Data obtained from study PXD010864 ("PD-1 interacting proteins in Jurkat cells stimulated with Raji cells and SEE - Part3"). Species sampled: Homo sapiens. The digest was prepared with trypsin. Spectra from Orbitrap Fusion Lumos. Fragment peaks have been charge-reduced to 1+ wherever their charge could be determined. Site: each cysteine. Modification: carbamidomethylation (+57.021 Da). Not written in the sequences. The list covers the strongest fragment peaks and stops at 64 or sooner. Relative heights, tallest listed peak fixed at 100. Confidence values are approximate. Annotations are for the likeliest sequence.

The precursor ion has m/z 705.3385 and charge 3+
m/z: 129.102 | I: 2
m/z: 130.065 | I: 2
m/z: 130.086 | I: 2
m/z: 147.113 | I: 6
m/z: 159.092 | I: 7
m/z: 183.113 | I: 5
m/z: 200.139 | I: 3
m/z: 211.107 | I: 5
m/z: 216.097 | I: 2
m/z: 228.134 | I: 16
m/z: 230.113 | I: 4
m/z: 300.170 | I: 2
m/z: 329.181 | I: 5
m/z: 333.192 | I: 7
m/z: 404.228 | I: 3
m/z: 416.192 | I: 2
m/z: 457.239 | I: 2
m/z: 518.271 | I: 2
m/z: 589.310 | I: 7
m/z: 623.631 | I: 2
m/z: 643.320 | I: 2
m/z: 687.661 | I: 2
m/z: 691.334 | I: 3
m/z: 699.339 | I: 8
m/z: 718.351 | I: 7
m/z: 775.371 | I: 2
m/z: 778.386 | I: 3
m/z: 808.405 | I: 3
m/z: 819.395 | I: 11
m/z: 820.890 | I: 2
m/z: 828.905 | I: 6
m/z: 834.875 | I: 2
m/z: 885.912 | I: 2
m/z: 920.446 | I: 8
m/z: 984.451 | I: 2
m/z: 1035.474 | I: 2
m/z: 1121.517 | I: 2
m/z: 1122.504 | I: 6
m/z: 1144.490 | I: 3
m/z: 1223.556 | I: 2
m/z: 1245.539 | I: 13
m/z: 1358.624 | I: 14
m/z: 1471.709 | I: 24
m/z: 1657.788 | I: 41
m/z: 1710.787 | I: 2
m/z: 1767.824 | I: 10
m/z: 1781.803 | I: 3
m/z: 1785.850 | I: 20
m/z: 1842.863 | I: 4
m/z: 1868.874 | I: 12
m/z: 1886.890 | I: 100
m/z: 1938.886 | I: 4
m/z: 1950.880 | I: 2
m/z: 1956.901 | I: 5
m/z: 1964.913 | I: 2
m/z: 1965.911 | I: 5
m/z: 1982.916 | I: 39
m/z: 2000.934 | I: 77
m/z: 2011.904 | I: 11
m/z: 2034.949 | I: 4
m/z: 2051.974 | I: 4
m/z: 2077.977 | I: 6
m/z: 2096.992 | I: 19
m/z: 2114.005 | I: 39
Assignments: y16 (1886.890); y17 (2000.934); y14 (1657.788); y17-H2O (1982.916); precursor (2114.005); y13 (1471.709); y15 (1785.850); b2 (228.134); y12 (1358.624); y11 (1245.539); y16-H2O (1868.874); y7 (819.395); y15-H2O (1767.824); precursor-H2O+++ (699.339); y8 (920.446); imm. W (159.092); y2 (333.192); y6 (718.351); y5 (589.310); y1 (147.113); b2-NH3 (211.107); b3 (329.181); int. TQ (230.113); y3 (404.228); b16 (1781.803); y10 (1144.490); a2 (200.139); b15 (1710.787); b4 (457.239); y1-NH3 (130.086); b5 (643.320); int. WL (300.170); y4 (518.271); y1-H2O (129.102); int. NT (216.097); int. TQW (416.192); b17-NH3 (1950.880)
Peptide: INTQWLLTS[Phospho]GTTEANAWK
Confidence: 50%
Next best: INTQWLLT[Phospho]SGTTEANAWK (prob. 40%); other (prob. 10%)
From protein: Streptavidin (P22629); Location: 128-145; Species: Streptomyces avidinii; Measured neutral mass: 2112.994 Da